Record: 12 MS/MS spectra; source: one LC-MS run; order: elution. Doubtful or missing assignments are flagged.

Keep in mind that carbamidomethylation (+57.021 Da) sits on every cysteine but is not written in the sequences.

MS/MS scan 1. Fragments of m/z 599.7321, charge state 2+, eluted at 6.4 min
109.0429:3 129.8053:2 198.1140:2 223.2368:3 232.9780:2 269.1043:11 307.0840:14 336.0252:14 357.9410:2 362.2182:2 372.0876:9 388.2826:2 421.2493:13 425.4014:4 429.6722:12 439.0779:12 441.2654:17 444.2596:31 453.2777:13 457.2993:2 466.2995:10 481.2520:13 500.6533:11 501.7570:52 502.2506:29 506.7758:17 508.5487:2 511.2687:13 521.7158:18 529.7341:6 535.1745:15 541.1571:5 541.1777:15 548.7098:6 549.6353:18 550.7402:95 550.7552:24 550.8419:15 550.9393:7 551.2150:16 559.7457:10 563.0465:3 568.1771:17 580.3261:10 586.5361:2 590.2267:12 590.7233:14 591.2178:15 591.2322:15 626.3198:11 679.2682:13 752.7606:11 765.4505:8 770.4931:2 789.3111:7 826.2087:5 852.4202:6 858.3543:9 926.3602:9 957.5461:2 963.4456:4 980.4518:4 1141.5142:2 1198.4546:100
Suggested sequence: no confident match

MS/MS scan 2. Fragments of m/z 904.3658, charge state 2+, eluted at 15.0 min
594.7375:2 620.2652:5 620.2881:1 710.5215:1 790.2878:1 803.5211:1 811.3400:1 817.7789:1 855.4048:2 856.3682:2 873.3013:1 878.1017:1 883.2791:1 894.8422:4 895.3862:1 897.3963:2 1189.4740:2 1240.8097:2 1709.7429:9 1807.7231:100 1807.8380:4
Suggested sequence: none found

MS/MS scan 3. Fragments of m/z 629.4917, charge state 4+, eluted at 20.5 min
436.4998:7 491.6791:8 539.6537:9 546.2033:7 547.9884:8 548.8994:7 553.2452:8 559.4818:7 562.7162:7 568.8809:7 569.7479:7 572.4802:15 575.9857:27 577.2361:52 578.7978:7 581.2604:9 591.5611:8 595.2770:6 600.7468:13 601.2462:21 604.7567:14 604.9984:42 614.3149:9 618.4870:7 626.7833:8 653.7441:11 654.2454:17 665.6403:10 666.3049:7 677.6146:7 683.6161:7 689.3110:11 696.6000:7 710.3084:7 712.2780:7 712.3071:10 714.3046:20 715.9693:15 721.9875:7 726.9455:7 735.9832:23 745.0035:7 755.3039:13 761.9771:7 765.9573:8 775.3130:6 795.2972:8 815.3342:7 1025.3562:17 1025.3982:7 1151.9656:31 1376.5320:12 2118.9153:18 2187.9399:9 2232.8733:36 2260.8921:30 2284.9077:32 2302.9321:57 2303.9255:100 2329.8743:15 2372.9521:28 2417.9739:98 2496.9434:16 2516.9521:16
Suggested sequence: not identified

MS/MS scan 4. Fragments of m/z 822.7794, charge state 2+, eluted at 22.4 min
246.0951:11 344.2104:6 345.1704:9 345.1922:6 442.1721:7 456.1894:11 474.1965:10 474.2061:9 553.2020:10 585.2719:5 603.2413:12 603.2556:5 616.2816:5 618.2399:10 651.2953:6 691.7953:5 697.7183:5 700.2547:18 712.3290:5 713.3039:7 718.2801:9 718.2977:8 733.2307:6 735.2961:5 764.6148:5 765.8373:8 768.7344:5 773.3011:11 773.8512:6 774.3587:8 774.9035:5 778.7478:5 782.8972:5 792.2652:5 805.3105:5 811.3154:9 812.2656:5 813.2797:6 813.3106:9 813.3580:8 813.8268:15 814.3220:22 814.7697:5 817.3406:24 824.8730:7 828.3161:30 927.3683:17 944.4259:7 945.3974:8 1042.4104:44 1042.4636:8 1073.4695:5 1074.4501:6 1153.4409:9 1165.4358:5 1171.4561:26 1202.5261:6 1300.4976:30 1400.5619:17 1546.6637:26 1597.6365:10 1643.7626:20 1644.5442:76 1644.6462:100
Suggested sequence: unknown

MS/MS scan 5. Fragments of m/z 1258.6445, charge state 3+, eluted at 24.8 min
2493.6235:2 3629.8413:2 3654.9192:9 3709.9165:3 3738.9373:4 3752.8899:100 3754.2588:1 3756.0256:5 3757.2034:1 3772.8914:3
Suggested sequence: unknown

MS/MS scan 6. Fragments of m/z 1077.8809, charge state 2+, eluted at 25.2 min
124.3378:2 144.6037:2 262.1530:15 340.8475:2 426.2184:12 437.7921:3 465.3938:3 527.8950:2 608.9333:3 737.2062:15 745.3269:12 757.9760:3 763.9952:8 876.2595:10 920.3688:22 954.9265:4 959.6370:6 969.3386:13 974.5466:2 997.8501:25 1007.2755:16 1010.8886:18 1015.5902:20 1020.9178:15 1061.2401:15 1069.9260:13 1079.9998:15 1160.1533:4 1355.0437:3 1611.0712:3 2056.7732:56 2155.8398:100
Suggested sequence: no confident match

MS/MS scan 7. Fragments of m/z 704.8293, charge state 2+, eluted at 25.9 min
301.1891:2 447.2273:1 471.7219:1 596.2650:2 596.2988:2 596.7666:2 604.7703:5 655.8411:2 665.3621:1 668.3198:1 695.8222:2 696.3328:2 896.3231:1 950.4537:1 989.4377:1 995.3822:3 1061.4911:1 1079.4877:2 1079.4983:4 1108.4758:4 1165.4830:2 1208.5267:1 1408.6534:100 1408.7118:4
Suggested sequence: GNKESTM[Oxidation]ICAGPK (outside chance)
Matched peaks: 301.19 -> y3, 695.82 -> precursor-H2O^2, 1108.48 -> b10, 1165.48 -> b11, 1408.65 -> precursor

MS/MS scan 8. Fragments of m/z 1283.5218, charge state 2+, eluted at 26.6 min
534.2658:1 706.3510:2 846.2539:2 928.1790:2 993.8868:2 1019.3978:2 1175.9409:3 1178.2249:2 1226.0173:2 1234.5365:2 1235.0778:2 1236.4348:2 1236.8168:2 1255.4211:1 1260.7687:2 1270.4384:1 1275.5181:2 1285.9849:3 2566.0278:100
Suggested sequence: unidentified

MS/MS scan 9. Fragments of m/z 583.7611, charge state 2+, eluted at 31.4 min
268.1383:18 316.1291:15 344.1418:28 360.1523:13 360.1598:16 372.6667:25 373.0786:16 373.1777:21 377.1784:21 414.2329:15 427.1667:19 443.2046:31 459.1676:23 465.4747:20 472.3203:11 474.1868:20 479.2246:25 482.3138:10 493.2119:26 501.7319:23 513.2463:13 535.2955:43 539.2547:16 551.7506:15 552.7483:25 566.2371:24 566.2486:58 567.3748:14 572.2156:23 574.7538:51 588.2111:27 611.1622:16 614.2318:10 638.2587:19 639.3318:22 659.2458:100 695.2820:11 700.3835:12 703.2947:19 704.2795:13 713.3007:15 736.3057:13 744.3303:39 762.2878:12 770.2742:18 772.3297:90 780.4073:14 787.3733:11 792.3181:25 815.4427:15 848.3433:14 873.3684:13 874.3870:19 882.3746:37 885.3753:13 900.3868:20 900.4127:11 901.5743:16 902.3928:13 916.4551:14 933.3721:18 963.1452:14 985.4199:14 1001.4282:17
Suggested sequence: no confident match

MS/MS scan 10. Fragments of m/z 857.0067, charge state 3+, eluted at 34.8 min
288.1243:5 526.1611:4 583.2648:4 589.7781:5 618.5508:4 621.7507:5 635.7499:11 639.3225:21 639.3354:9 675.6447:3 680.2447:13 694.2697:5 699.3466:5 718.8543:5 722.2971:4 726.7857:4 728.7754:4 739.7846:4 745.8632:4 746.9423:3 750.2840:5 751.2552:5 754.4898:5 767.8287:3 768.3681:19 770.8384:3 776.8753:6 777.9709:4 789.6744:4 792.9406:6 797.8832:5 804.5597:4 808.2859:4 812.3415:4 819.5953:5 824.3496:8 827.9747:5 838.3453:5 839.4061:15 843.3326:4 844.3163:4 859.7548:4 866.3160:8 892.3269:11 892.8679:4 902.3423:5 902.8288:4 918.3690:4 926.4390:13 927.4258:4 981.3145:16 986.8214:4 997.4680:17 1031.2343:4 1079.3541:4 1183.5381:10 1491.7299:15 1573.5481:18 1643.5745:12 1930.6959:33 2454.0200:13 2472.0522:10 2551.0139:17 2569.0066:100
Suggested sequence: TATCHS[Phospho]SSS[Phospho]PPIDAASAEPYGFR (outside chance); TATCHSS[Phospho]SS[Phospho]PPIDAASAEPYGFR (outside chance); T[Phospho]ATCHSSSS[Phospho]PPIDAASAEPYGFR (outside chance); TATCHSSS[Phospho]S[Phospho]PPIDAASAEPYGFR (outside chance)
Matched peaks, taking the likeliest candidate: 583.26 -> y11-H2O^2, 639.32 -> y5, 745.86 -> y14^2, 751.26 -> b13^2, 768.37 -> y6, 824.35 -> precursor-H3PO4^3, 839.41 -> y7, 892.33 -> b17-H2O^2, 926.44 -> y8, 981.31 -> b9-H3PO4, 997.47 -> y9, 1183.54 -> y11, 1643.57 -> b15, 1930.70 -> b18, 2569.01 -> precursor

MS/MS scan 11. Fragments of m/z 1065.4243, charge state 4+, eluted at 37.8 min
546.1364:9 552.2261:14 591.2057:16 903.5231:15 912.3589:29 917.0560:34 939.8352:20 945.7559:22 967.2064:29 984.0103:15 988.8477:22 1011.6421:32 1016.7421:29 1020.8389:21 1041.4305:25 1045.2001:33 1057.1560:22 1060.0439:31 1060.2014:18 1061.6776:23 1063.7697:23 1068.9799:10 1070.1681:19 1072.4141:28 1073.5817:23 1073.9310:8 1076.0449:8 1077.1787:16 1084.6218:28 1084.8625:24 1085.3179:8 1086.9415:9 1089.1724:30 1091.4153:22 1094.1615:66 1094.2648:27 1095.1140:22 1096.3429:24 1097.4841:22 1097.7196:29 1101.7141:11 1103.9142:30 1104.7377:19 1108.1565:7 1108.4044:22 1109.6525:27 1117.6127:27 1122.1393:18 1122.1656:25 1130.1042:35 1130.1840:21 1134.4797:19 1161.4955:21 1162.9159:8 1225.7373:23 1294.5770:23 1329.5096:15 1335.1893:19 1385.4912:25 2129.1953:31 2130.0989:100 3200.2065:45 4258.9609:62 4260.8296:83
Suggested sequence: no peptide assigned

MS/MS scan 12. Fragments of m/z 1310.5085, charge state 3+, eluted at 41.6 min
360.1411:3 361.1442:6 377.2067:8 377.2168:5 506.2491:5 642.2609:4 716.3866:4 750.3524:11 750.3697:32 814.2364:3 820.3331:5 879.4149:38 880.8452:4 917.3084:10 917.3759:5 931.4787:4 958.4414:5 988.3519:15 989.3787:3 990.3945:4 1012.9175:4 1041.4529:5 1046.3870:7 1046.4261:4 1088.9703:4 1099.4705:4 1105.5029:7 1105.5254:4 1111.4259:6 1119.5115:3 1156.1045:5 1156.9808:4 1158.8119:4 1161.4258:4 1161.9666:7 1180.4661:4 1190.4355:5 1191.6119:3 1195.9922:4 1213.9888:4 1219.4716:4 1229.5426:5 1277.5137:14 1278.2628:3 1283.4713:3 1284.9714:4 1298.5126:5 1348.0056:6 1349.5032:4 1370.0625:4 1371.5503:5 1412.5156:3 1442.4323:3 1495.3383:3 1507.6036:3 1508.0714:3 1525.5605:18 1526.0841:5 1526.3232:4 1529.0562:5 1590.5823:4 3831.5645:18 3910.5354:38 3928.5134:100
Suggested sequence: no peptide assigned

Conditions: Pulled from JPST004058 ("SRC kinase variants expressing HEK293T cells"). Taxonomy: Homo sapiens. Conditions of this sample: strain: HEK293T; material: cell lysate; extract: TiO2 phosphopeptide enrichment. Proteolytic enzyme: trypsin.